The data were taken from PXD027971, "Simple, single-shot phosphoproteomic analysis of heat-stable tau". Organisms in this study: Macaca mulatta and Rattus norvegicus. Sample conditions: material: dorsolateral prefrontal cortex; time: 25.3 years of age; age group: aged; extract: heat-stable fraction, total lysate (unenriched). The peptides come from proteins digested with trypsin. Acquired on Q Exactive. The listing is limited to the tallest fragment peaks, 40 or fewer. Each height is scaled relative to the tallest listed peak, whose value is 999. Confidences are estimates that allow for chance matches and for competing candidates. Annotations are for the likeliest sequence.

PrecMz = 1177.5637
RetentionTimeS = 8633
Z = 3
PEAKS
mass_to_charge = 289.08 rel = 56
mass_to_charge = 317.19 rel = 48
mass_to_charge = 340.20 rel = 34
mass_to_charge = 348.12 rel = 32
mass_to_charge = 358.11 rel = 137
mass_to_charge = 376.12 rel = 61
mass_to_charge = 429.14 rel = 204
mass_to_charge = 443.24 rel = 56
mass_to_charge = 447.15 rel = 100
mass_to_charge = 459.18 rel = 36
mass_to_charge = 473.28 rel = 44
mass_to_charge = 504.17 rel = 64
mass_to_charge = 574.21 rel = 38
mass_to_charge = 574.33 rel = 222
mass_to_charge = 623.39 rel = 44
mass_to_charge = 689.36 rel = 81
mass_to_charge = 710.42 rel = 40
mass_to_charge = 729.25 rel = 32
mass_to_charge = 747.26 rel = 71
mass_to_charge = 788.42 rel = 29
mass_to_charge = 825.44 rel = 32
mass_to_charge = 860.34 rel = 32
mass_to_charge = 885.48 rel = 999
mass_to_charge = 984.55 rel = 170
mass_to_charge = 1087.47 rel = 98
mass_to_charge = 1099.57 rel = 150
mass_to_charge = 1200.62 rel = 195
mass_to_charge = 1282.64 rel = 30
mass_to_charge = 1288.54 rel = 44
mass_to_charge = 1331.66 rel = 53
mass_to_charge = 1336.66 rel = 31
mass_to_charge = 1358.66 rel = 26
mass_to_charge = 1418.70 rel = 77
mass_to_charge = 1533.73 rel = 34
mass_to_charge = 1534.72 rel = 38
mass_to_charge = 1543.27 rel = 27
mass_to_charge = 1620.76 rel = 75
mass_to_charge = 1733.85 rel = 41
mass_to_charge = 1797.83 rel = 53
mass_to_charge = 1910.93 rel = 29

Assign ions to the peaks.
289.08 b(2), 317.19 y(3), 340.20 internal PNK, 348.12 a(3), 358.11 b(3)-H2O, 376.12 b(3), 429.14 b(4)-H2O, 443.24 y(9)++, 447.15 b(4), 473.28 y(5), 504.17 b(5), 574.33 y(6), 623.39 internal PNKGLL, 689.36 y(7), 729.25 b(7)-H2O, 747.26 b(7), 788.42 y(8), 860.34 b(8), 885.48 y(9), 984.55 y(10), 1087.47 b(10), 1099.57 y(11), 1200.62 y(12), 1288.54 b(12), 1331.66 y(13), 1418.70 y(14), 1533.73 y(15), 1620.76 y(16), 1733.85 y(17), 1797.83 b(17), 1910.93 b(18)

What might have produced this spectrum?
{"[Acetyl]-MDSAGQDINLNSPNKGLLSDSMTDVPVDTGVAAR": "99%"}

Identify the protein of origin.
Tumor protein D54 (EGK_02172, A0A8J8XTN6, Macaca mulatta), residues 1 to 34 (other genes whose proteins hold it: 1).

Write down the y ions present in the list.
y3, y5, y6, y7, y8, y9, y10, y11, y12, y13, y14, y15, y16 and y17.